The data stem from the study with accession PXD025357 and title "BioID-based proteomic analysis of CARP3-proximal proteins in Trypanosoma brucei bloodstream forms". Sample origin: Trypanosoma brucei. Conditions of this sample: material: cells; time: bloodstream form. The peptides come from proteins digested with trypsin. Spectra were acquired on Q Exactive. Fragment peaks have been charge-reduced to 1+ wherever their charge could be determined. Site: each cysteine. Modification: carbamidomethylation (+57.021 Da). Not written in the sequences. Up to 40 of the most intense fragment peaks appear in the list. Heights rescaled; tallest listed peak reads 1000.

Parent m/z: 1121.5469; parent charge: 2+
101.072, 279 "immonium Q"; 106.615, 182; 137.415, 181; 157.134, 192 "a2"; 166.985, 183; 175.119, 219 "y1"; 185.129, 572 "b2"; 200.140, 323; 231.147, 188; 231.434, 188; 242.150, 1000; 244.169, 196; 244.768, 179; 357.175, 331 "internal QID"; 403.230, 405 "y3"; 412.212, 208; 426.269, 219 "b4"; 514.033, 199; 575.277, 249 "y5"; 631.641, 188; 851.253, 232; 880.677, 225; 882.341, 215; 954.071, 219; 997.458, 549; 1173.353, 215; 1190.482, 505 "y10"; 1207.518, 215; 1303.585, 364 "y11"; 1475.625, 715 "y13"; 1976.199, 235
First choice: ALLQIDLGDISSYYDGDVER
Conf.: 90%
Formula: C98H152N24O36 | Theoretical neutral mass: 2241.0801 Da | Precursor error: -0.4 ppm | Cleavages seen: 8 of 19 | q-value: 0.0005 | Order taken from the database: A1-L2, L3-Q4, I5-L7, G8-D9, S11-D15, G16-D17, V18-E19